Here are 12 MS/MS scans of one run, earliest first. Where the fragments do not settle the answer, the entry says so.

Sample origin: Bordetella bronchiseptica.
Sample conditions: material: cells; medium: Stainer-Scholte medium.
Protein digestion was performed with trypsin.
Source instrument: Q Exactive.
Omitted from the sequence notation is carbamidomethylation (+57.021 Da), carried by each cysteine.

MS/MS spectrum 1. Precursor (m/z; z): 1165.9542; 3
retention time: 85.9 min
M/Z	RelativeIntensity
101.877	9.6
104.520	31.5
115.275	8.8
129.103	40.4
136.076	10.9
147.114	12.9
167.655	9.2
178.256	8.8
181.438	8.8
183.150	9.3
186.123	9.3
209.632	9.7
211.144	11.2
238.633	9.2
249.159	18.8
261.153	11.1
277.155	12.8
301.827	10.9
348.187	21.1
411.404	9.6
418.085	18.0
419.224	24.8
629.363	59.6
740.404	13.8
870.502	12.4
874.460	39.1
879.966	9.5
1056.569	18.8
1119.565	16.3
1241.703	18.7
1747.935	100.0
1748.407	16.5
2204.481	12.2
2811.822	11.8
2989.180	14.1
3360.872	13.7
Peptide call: unknown
Measured neutral mass: 3494.841 Da

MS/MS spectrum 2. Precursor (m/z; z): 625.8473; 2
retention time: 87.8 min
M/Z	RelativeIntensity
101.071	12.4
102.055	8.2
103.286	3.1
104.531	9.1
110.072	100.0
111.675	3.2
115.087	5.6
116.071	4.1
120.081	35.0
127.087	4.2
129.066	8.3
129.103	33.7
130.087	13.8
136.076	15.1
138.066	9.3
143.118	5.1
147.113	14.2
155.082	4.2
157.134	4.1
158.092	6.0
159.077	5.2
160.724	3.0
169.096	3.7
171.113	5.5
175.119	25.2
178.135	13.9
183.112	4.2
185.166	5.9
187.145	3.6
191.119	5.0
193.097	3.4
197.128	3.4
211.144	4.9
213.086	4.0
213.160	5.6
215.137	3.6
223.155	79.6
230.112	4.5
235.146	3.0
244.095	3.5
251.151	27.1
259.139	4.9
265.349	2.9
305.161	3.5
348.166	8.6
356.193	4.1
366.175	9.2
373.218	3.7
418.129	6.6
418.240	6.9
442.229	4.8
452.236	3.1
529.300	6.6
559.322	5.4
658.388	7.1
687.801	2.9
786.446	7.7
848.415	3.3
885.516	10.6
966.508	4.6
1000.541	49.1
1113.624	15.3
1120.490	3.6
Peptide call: HLLAVNDEALR
Probability correct: 40%
Measured neutral mass: 1249.680 Da
Matched peaks:
mz,ion
175.12,y1 +R
1000.54,y9
1113.62,y10 +L
251.15,b2 +HL
158.09,y1-NH3
223.16,a2
143.12,internal AV-CO
171.11,internal AV
102.06,immonium E
110.07,immonium H

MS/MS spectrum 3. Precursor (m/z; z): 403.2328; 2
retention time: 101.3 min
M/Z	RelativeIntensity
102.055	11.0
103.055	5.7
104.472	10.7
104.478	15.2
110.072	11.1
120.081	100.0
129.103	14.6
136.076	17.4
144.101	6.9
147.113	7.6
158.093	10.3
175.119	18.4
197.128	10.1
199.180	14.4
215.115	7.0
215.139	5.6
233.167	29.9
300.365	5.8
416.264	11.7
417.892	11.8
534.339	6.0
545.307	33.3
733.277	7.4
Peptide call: none found
Measured neutral mass: 804.451 Da

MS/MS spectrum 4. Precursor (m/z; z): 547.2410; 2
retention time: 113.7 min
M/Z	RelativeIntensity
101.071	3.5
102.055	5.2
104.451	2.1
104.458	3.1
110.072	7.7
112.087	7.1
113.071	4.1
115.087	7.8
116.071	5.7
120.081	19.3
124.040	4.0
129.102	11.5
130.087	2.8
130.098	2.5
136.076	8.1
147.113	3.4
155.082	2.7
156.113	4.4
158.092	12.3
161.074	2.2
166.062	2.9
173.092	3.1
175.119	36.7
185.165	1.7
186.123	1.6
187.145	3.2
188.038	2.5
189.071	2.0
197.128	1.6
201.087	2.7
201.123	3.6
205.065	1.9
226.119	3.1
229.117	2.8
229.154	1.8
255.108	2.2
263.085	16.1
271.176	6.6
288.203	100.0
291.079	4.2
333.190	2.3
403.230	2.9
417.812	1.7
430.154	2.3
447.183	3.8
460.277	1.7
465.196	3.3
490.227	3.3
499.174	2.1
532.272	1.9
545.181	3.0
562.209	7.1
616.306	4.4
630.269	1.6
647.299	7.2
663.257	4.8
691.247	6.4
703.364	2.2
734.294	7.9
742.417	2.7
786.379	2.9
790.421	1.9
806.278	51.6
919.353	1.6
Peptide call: none found
Measured neutral mass: 1092.467 Da

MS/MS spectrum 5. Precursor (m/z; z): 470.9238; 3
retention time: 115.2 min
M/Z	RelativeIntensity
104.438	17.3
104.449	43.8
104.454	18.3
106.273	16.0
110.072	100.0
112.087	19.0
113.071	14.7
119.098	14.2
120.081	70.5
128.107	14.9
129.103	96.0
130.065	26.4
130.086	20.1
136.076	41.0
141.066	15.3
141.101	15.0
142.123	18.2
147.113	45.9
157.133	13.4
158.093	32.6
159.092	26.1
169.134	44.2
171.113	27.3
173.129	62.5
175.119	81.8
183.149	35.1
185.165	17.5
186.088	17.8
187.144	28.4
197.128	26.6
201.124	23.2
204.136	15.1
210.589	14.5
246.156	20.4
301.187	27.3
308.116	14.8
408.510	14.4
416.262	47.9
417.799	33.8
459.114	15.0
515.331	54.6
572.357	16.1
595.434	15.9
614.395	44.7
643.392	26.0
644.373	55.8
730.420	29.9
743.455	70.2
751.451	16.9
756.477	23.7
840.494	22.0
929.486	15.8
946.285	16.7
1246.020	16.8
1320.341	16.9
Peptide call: LTDLGCHVVGIAR
Probability correct: 95%
Formula: C60H103N19O18S
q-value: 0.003
Source protein: NAD(P)H-binding protein, PF13460 family (L490_3109, A0ABR4R8P0)
Measured neutral mass: 1409.750 Da
Order not fixed by the main ion series: L1-C6, G10-I11
Matched peaks:
mz,ion
175.12,y1 +R
246.16,y2 +A
416.26,y4 +GI
515.33,y5 +V
614.40,y6 +V
751.45,y7 +H
158.09,y1-NH3
197.13,b2-H2O
187.14,a2
110.07,immonium H
112.09,immonium R-NH3

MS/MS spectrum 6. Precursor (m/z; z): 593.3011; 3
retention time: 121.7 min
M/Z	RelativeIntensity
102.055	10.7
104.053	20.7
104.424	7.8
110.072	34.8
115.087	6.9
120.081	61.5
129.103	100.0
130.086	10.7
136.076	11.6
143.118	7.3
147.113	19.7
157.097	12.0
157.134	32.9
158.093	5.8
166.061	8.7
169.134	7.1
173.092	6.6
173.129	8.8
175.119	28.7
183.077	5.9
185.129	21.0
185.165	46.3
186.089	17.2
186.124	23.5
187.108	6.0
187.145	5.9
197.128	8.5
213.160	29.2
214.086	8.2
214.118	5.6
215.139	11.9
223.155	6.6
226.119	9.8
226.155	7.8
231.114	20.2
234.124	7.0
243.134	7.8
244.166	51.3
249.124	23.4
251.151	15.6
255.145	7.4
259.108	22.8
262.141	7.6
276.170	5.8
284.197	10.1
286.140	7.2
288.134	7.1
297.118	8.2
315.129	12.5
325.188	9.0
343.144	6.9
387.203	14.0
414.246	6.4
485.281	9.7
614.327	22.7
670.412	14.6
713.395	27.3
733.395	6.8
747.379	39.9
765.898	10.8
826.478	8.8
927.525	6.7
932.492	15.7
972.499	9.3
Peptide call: unidentified
Measured neutral mass: 1776.881 Da
Seems to contain ions of: AGMTLVEAAAPR [z=2] - y1 175.12, y4 414.25, y5 485.28, y6 614.33, y7 713.40, y8 826.48, y9 927.53

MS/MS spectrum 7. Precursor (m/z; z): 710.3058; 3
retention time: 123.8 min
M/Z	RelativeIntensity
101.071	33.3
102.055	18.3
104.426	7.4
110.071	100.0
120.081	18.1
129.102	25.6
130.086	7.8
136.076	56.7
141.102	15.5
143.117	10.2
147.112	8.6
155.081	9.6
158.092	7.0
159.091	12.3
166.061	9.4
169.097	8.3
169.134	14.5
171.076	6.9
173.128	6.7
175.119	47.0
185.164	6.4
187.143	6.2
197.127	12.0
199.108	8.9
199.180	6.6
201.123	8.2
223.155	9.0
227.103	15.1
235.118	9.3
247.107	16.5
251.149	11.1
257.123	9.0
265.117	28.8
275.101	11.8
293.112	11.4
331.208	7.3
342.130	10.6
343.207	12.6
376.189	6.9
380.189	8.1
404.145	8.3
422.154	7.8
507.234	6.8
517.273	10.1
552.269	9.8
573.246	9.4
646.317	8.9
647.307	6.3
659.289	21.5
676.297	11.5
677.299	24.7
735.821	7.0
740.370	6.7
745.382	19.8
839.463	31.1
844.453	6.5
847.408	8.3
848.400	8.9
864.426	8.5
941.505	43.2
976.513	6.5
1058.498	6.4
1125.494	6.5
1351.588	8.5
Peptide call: unknown
Measured neutral mass: 2127.896 Da

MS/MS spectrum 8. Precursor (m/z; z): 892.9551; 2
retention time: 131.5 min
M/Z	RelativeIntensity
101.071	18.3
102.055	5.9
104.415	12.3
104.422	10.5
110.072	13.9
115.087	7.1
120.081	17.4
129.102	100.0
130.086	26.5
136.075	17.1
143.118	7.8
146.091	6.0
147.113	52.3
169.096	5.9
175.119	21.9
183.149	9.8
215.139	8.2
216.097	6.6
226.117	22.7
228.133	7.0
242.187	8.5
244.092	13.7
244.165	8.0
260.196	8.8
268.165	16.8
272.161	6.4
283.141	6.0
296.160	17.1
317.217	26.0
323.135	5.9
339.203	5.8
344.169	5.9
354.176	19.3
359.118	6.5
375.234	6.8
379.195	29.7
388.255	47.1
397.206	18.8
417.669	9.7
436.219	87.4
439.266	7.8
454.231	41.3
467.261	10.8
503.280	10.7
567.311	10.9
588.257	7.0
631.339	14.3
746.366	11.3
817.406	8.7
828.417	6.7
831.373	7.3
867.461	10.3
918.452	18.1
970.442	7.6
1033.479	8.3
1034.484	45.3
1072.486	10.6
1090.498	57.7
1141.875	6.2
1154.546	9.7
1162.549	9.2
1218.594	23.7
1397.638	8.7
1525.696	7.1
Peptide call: unknown
Measured neutral mass: 1783.896 Da

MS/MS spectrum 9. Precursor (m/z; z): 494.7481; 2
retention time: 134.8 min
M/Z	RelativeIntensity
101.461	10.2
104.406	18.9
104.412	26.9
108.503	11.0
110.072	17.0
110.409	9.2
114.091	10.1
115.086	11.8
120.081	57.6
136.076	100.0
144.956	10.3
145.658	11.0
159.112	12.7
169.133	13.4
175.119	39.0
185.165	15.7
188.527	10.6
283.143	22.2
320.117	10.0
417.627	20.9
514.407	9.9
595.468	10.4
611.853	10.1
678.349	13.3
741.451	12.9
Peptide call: no reliable match
Measured neutral mass: 987.482 Da

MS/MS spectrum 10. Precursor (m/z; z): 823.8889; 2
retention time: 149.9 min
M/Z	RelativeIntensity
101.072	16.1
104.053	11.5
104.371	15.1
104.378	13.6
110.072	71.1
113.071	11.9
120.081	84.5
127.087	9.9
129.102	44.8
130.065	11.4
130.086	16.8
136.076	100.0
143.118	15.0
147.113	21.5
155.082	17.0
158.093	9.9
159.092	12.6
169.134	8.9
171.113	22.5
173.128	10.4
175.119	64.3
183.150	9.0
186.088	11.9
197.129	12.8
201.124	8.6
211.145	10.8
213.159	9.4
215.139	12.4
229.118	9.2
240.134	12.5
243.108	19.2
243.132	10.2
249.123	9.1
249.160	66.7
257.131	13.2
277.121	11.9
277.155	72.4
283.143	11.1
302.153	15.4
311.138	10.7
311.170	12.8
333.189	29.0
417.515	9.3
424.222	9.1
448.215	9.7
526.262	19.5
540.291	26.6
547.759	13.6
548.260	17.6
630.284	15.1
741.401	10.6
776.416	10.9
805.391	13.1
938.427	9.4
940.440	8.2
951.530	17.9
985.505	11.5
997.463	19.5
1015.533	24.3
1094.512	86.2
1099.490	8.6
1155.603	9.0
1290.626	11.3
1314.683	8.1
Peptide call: LYFEPGPTTDYSTR
Probability correct: 95%
Formula: C75H107N17O25
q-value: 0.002
Source protein: Fimbrial subunit protein (fimN, A0A0H3LPK1)
Measured neutral mass: 1645.763 Da
Order not fixed by the main ion series: L1-Y2, P7-D10, Y11-T13
Matched peaks:
mz,ion
175.12,y1 +R
526.26,y4 +YST
940.44,y8
997.46,y9 +G
1094.51,y10 +P
547.76,y10 2+
277.16,b2 +LY
424.22,b3 +F
158.09,y1-NH3
249.16,a2
127.09,internal PG-CO
155.08,internal PG
249.12,internal FE-CO
277.12,internal FE
283.14,internal YF-CO
311.14,internal YF
120.08,immonium F
136.08,immonium Y
548.26,y10 2+ 13C

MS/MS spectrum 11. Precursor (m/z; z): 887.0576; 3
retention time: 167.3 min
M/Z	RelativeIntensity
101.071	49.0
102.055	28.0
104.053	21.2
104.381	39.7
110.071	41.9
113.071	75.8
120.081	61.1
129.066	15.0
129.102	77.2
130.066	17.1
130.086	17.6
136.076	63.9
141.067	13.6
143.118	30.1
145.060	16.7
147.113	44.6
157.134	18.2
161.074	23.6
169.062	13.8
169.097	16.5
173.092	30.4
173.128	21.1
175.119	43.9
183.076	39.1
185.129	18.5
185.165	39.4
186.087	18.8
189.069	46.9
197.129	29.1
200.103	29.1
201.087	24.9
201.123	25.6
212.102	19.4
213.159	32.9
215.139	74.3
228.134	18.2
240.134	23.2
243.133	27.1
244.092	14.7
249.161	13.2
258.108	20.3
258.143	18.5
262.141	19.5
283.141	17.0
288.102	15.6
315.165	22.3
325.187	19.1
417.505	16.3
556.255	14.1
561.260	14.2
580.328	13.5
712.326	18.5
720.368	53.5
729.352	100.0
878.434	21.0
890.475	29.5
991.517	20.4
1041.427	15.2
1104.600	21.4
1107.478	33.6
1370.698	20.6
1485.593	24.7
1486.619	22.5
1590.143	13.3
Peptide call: GMGSLGAMADGSADRYFQDPANNADK
Probability correct: 60%
Measured neutral mass: 2658.151 Da
Matched peaks:
mz,ion
147.11,y1 +K
262.14,y2 +D
561.26,y5 +NNA
729.35,y7 +PA
1107.48,y21 2+
189.07,b2 +GM
129.10,y1-H2O
130.09,y1-NH3
315.17,y3-H2O
712.33,y7-NH3
556.26,b7-H2O
1041.43,b21-NH3 2+
161.07,a2
240.13,internal GSL-H2O
244.09,internal ADG
258.14,internal GSL
283.14,internal PAN
101.07,immonium Q
104.05,immonium M
120.08,immonium F
136.08,immonium Y

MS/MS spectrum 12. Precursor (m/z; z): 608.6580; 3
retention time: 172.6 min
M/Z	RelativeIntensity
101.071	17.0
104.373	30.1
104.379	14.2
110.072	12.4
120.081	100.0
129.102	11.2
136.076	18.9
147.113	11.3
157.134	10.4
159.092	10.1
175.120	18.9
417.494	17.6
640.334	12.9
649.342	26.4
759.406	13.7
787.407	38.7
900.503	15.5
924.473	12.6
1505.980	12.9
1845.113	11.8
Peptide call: VTRDPAFLFQAGQFAR
Probability correct: 90%
Formula: C84H126N24O22
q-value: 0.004
Source protein: ferredoxin--NADP(+) reductase (L490_3561, A0ABR4RK72)
Measured neutral mass: 1822.952 Da
Order not fixed by the main ion series: V1-A6, F9-Q10, A11-A15
Matched peaks:
mz,ion
175.12,y1 +R
649.34,y6
924.47,y8 +FQ
640.33,b6
787.41,b7 +F
900.50,b8 +L
101.07,immonium Q
120.08,immonium F